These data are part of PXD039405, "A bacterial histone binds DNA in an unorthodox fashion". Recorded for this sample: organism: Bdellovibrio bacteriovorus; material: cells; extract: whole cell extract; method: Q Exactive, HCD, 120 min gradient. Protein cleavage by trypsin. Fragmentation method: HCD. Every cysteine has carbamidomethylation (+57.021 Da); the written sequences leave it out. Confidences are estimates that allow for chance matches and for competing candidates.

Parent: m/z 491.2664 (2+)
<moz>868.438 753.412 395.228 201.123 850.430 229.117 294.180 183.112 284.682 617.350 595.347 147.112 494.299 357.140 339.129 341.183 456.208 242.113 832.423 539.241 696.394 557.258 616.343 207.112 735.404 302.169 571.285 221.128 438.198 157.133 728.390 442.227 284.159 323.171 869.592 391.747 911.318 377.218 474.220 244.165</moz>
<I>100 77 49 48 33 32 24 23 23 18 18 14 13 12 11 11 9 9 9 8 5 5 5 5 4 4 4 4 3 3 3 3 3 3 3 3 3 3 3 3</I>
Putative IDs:
#1 IN[+0.9840]GTTVTFK: near certain
Theoretical neutral mass: 980.5179 Da
Mass error: +0.4 ppm
Matched intensity: 69%
Bonds covered: 8 of 8
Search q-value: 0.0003
From protein: Large ribosomal subunit protein bL9 (rplI, Q6MRP1)
Residues: 72-80
Precursor neutral mass: 980.518 Da
Annotated peaks:
y1	147.11
a2	201.12
b2	229.12
internal TTV-H2O	284.16
y2	294.18
internal TTV	302.17
y3-H2O	377.22
y3	395.23
y4	494.30
y5	595.35
y6	696.39
y7-H2O	735.40
y7	753.41
y8-H2O	850.43
y8	868.44